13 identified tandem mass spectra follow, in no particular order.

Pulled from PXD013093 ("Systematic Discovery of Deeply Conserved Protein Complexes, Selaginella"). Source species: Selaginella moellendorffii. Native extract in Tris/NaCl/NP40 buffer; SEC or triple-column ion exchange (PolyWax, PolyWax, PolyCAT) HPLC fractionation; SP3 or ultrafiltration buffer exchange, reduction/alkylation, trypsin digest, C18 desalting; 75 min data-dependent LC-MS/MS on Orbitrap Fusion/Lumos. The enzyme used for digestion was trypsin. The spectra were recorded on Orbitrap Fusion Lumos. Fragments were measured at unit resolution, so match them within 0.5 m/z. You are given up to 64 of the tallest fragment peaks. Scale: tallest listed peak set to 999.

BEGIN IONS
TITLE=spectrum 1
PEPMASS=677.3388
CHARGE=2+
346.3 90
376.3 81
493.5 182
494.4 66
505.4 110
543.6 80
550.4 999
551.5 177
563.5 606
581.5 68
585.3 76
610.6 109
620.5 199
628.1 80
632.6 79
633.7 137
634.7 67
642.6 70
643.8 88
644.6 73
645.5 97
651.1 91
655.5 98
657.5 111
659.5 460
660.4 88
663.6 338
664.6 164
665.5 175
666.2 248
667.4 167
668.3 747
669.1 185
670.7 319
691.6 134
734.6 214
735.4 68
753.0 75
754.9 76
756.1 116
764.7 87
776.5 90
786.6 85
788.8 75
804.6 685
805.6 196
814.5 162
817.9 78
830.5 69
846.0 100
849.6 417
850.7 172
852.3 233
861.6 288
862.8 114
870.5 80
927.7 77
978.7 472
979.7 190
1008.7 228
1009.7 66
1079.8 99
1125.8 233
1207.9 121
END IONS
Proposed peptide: DLFEDALGFAGAK
Conf.: 0.99
Other contenders: n/a
PTMs: none | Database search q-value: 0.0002 | Source protein: S-methyl-5-thioribose kinase (SELMODRAFT_135206, D8T9Z0) | Species: Selaginella moellendorffii | Order taken from the database: D1-L2, G11-K13
What each peak is: 346.3 -> y4; 376.3 -> b3; 493.5 -> y5; 494.4 -> y5 13C; 505.4 -> b4; 550.4 -> y6; 551.5 -> y6 13C; 563.5 -> y11++; 620.5 -> b5; 663.6 -> y7; 664.6 -> y7 13C; 668.3 -> precursor-H2O++; 691.6 -> b6; 734.6 -> y8; 735.4 -> y8 13C; 776.5 -> a7; 786.6 -> b7-H2O; 804.6 -> b7; 805.6 -> b7 13C; 849.6 -> y9; 850.7 -> y9 13C; 861.6 -> b8; 978.7 -> y10; 979.7 -> y10 13C; 1008.7 -> b9; 1009.7 -> b9 13C; 1079.8 -> b10; 1125.8 -> y11

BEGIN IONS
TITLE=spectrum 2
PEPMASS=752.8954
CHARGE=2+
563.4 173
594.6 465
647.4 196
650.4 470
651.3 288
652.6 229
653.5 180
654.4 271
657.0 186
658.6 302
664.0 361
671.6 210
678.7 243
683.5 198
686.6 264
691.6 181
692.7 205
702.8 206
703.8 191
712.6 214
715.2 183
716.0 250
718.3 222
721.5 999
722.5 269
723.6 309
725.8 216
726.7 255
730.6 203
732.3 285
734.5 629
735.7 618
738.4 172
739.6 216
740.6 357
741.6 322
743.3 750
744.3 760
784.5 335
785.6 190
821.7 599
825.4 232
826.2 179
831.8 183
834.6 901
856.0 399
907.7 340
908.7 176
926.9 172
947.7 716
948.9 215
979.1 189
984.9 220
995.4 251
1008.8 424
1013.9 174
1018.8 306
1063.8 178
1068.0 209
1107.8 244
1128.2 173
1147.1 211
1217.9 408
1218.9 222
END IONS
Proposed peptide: WTAQALLASADVMK
Conf.: 0.99
Other contenders: n/a
PTMs: none | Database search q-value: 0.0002 | Order taken from the database: W1-T2, A3-Q4, D11-K14
What each peak is: 563.4 -> y5; 650.4 -> y6; 654.4 -> b6-NH3; 671.6 -> b6; 721.5 -> y7; 722.5 -> y7 13C; 744.3 -> precursor-H2O++; 784.5 -> b7; 785.6 -> b7 13C; 834.6 -> y8; 947.7 -> y9; 948.9 -> y9 13C; 1013.9 -> b10; 1018.8 -> y10; 1217.9 -> y12; 1218.9 -> y12 13C

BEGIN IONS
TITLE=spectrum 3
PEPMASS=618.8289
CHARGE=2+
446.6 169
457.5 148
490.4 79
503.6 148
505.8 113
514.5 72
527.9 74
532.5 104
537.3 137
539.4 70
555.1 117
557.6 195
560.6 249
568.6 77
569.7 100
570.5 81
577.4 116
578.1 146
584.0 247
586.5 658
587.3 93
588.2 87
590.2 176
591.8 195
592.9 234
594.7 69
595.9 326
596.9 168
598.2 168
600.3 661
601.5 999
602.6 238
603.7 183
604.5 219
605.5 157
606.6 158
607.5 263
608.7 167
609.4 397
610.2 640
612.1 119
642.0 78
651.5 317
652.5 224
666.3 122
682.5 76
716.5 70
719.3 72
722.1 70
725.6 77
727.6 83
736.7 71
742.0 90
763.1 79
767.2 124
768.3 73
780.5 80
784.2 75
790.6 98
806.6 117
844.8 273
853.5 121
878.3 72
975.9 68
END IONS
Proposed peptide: VDELEPPPAAAK
Conf.: 0.85
Other contenders: n/a
PTMs: none | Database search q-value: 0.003 | Source protein: Uncharacterized protein (SELMODRAFT_410905, D8RG88) | Species: Selaginella moellendorffii | Order taken from the database: V1-E5, P6-K12
What each peak is: 457.5 -> y5 or b4; 586.5 -> b5; 587.3 -> b5 13C; 610.2 -> precursor-H2O++; 651.5 -> y7; 780.5 -> y8 or b7

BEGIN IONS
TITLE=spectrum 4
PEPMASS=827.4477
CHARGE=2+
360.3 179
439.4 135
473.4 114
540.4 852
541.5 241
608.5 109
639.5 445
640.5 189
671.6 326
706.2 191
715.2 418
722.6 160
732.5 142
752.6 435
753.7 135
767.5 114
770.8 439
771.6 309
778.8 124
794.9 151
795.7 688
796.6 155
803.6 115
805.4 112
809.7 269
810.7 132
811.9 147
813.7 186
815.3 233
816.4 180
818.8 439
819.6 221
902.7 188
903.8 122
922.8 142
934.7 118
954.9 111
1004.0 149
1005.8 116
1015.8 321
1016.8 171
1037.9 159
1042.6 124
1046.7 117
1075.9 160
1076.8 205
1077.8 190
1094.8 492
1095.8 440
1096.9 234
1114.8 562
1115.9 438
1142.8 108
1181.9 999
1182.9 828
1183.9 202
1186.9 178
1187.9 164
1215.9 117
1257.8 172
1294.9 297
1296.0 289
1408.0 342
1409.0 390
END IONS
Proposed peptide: VM[+15.9949]LLSGDVALVTYTR
Conf.: 0.99
Other contenders: n/a
PTMs: oxidation on M2 | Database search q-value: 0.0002 | Source protein: Calcium/calmodulin-dependent protein kinase II association-domain domain-containing protein (SELMODRAFT_132029, D8T4W6) | Species: Selaginella moellendorffii | Order taken from the database: V1-M2, V8-A9, Y13-R15
What each peak is: 360.3 -> b3; 439.4 -> y3; 473.4 -> b4; 540.4 -> y4; 541.5 -> y4 13C; 639.5 -> y5; 640.5 -> y5 13C; 732.5 -> b7; 752.6 -> y6; 753.7 -> y6 13C; 803.6 -> a8; 818.8 -> precursor-H2O++; 902.7 -> b9; 903.8 -> b9 13C; 922.8 -> y8; 1015.8 -> b10; 1016.8 -> b10 13C; 1037.9 -> y9; 1094.8 -> y10; 1114.8 -> b11; 1115.9 -> b11 13C; 1181.9 -> y11; 1182.9 -> y11 13C; 1215.9 -> b12; 1294.9 -> y12; 1296.0 -> y12 13C; 1408.0 -> y13

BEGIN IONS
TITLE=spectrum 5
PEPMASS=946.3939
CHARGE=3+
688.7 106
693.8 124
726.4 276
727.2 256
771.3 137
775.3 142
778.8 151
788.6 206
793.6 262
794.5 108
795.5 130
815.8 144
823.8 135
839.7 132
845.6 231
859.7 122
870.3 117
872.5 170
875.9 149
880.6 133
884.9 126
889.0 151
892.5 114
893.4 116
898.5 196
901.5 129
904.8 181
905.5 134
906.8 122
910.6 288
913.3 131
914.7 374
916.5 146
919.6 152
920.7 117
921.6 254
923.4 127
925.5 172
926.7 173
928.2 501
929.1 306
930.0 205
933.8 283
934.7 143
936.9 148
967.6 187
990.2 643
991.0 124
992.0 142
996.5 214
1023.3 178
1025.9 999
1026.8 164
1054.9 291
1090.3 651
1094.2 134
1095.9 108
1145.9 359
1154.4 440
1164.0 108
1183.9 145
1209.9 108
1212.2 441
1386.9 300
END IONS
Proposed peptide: GDDQDQEAGDEEEHVESSSPTTFATR
Conf.: 0.90
Other contenders: n/a
PTMs: none | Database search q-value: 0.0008 | Source protein: SLC26A/SulP transporter domain-containing protein (SELMODRAFT_271881, D8SUB1) | Species: Selaginella moellendorffii | Order taken from the database: G1-D5, D10-E11, E13-V15, P20-R26
What each peak is: 775.3 -> y14++; 788.6 -> b7; 793.6 -> y7; 794.5 -> y7 13C; 839.7 -> y15++; 880.6 -> y8; 892.5 -> b16++; 898.5 -> b9-H2O; 916.5 -> b9; 967.6 -> y9; 990.2 -> y18++; 1023.3 -> b19++; 1025.9 -> y19++; 1054.9 -> y10; 1090.3 -> y20++; 1154.4 -> y21++; 1183.9 -> y11

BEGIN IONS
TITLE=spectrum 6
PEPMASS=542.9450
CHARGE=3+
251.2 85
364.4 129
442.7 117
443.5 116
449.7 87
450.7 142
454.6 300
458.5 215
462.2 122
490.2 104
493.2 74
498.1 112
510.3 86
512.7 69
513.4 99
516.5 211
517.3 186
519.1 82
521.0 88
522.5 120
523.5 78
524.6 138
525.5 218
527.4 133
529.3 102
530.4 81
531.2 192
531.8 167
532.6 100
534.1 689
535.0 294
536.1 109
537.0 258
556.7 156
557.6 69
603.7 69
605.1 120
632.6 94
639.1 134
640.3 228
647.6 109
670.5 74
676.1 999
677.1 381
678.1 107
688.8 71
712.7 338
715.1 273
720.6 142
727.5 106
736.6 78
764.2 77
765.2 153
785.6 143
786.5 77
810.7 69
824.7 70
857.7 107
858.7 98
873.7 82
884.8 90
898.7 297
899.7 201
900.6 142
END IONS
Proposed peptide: RGGGGMPGGPGNPLAFGK
Conf.: 0.95
Other contenders: n/a
PTMs: none | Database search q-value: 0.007 | Order taken from the database: R1-M6, P7-G8, G11-N12, P13-L14, G17-K18
What each peak is: 364.4 -> b9++; 556.7 -> y12++; 603.7 -> b14++; 632.6 -> y6; 639.1 -> b15++; 670.5 -> b8; 712.7 -> b16++; 727.5 -> b9; 824.7 -> b10

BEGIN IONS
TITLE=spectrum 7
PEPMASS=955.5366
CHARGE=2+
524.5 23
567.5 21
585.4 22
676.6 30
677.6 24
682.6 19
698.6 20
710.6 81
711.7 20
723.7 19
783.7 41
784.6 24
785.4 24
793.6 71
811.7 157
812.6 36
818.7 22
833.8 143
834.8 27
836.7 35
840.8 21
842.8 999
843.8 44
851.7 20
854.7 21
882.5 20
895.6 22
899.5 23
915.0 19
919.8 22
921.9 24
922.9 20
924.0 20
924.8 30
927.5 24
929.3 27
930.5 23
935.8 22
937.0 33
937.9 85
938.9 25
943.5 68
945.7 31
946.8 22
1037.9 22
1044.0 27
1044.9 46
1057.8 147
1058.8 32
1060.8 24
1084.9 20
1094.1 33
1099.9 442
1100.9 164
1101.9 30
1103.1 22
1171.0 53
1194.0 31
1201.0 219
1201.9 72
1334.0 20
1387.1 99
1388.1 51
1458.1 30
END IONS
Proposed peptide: LLPEAWTPETGLVTAALK
Conf.: 0.90
Other contenders: n/a
PTMs: none | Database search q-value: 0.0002 | Order taken from the database: P3-E4, P8-E9, T10-K18
What each peak is: 524.5 -> b5; 682.6 -> a6; 698.6 -> y7-NH3; 710.6 -> b6; 711.7 -> b6 13C; 783.7 -> a7; 793.6 -> b7-H2O; 811.7 -> b7; 812.6 -> b7 13C; 833.8 -> y16-H2O++; 842.8 -> y16++; 1037.9 -> b9; 1099.9 -> y11; 1100.9 -> y11 13C; 1201.0 -> y12; 1201.9 -> y12 13C; 1387.1 -> y13; 1388.1 -> y13 13C; 1458.1 -> y14

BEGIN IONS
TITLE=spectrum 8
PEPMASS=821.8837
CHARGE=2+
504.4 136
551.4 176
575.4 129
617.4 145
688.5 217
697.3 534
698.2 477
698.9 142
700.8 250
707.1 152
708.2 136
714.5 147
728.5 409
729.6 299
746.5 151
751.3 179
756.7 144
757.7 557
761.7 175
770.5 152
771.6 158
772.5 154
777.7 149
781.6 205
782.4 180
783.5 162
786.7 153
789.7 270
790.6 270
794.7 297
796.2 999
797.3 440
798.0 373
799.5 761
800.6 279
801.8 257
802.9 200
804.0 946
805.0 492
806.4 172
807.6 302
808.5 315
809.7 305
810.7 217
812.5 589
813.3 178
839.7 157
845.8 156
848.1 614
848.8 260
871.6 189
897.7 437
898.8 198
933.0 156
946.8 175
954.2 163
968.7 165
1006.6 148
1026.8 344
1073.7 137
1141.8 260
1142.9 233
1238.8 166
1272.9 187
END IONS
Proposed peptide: ELQMDEAPPQVEEK
Conf.: 0.99
Other contenders: n/a
PTMs: none | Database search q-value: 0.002 | Source protein: Uncharacterized protein (SELMODRAFT_443333, D8S0I6) | Species: Selaginella moellendorffii | Order taken from the database: L2-Q3, A7-Q10, E12-K14
What each peak is: 504.4 -> y4; 617.4 -> b5; 728.5 -> b6-H2O; 746.5 -> b6; 757.7 -> y13++; 799.5 -> b7-H2O; 800.6 -> b7-H2O 13C; 897.7 -> y8; 898.8 -> y8 13C; 1026.8 -> y9; 1141.8 -> y10; 1142.9 -> y10 13C; 1238.8 -> b11; 1272.9 -> y11

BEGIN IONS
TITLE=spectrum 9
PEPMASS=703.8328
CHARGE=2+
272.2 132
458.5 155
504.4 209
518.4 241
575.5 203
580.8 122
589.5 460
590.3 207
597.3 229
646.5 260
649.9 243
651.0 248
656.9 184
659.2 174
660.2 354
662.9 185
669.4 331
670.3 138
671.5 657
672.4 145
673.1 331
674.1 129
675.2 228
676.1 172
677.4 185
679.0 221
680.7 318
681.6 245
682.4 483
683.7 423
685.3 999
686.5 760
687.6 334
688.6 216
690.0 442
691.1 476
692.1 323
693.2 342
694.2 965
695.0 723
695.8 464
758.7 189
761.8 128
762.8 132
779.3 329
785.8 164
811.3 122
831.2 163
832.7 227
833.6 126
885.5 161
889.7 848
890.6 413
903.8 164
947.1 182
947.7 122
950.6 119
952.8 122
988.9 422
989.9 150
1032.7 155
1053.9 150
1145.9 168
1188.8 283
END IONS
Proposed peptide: AM[+15.9949]AEVGDAAAEISR
Conf.: 0.99
Other contenders: n/a
PTMs: oxidation on M2 | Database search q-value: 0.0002 | Source protein: Uncharacterized protein (SELMODRAFT_438230, D8QV63) | Species: Selaginella moellendorffii | Order taken from the database: A1-M2, A3-E4, G6-A8, I12-R14
What each peak is: 272.2 -> b3-H2O; 504.4 -> y4; 518.4 -> b5; 575.5 -> b6 or y5; 646.5 -> y6; 832.7 -> y8 or b9; 885.5 -> b10-H2O; 889.7 -> y9; 890.6 -> y9 13C; 988.9 -> y10; 989.9 -> y10 13C; 1032.7 -> b11; 1188.8 -> y12

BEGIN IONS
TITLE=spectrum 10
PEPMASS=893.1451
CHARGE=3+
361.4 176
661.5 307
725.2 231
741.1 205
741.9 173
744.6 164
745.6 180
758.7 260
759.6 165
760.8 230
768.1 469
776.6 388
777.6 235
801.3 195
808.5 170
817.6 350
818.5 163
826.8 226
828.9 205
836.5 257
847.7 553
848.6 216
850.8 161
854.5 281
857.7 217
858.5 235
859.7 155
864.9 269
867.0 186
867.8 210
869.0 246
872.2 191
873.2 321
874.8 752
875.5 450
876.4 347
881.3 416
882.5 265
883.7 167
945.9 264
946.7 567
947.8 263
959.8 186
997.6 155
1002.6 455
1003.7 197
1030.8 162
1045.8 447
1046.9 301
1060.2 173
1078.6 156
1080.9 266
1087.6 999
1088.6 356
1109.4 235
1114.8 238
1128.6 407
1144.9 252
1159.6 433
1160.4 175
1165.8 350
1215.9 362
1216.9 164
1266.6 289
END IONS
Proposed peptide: YNAGVGINKPEFTAAVVVADKGDTLK
Conf.: 0.90
Other contenders: n/a
PTMs: none | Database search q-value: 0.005 | Order taken from the database: Y1-K9, P10-A14, K21-D23, T24-L25
What each peak is: 361.4 -> y3; 661.5 -> y6; 776.6 -> y7; 777.6 -> y7 13C; 847.7 -> y8; 848.6 -> y8 13C; 857.7 -> b17-H2O++; 881.3 -> y17++; 946.7 -> y9; 947.8 -> y9 13C; 1045.8 -> y10; 1046.9 -> y10 13C; 1144.9 -> y11; 1159.6 -> b23++; 1215.9 -> y12; 1216.9 -> y12 13C; 1266.6 -> b25++

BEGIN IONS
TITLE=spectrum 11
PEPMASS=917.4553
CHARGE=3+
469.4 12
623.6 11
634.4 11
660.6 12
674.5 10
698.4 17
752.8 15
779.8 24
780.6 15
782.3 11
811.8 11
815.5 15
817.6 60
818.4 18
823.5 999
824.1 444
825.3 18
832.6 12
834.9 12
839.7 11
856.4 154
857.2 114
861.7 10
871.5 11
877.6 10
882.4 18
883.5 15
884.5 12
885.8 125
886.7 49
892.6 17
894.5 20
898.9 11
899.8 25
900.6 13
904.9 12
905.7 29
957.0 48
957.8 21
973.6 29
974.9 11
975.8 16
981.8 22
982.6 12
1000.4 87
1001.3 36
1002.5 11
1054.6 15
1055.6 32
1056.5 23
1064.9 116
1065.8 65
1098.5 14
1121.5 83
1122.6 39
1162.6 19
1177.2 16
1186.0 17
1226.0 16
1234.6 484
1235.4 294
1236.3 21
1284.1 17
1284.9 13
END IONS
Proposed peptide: LAVPEIESAAPDSIHVTDATVDDTQR
Conf.: 0.90
Other contenders: n/a
PTMs: none | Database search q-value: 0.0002 | Order taken from the database: L1-A2, P4-I6, S8-A10, P11-D12, S13-D18, A19-R26
What each peak is: 779.8 -> y14++; 823.5 -> y23+++; 856.4 -> y24+++; 857.2 -> b17-H2O++; 885.8 -> y16++; 905.7 -> y8; 981.8 -> b10; 982.6 -> b10 13C; 1000.4 -> y19++; 1055.6 -> y20-H2O++; 1064.9 -> y20++; 1121.5 -> y21++ or y10; 1234.6 -> y23++

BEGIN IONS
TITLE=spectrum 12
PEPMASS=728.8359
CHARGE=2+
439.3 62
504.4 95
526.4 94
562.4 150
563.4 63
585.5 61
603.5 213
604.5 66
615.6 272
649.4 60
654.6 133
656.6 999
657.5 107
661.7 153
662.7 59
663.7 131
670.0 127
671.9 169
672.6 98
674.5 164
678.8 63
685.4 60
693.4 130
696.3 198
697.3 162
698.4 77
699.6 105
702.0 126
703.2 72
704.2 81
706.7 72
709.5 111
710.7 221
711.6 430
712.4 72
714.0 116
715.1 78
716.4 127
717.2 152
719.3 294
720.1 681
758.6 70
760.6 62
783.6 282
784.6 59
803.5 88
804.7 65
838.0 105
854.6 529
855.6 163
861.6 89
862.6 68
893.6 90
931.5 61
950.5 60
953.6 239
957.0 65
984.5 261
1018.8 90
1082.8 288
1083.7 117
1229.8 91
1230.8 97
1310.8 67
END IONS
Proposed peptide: NLM[+15.9949]EVAEQSYEK
Conf.: 0.99
Other contenders: n/a
PTMs: oxidation on M3 | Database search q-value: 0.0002 | Order taken from the database: N1-L2, Y10-E11
What each peak is: 439.3 -> y3; 504.4 -> b4; 526.4 -> y4; 585.5 -> b5-H2O; 603.5 -> b5; 604.5 -> b5 13C; 615.6 -> y10++; 654.6 -> y5; 674.5 -> b6; 720.1 -> precursor-H2O++; 783.6 -> y6; 784.6 -> y6 13C; 803.5 -> b7; 854.6 -> y7; 855.6 -> y7 13C; 931.5 -> b8; 953.6 -> y8; 1082.8 -> y9; 1083.7 -> y9 13C; 1229.8 -> y10; 1310.8 -> b11

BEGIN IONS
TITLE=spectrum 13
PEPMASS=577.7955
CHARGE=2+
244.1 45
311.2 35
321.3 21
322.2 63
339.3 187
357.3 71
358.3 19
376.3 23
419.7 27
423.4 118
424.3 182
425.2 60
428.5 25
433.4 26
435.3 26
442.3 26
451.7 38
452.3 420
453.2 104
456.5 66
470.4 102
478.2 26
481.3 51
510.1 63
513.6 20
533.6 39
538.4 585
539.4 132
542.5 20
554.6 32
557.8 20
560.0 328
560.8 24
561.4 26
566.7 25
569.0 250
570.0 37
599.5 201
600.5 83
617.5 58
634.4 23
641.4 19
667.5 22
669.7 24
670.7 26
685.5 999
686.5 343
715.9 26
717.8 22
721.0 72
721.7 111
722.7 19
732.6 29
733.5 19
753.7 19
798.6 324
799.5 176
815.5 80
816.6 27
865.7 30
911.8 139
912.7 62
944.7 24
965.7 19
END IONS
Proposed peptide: ENLLFDTFR
Conf.: 0.99
Other contenders: n/a
PTMs: none | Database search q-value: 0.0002 | Order taken from the database: E1-N2, F8-R9
What each peak is: 244.1 -> b2; 322.2 -> y2; 339.3 -> b3-H2O; 357.3 -> b3; 358.3 -> b3 13C; 423.4 -> y3; 452.3 -> b4-H2O; 453.2 -> b4-H2O 13C; 470.4 -> b4; 538.4 -> y4; 539.4 -> y4 13C; 569.0 -> precursor-H2O++; 599.5 -> b5-H2O; 617.5 -> b5; 667.5 -> y5-H2O; 685.5 -> y5; 686.5 -> y5 13C; 732.6 -> b6; 798.6 -> y6; 799.5 -> y6 13C; 815.5 -> b7-H2O; 911.8 -> y7; 912.7 -> y7 13C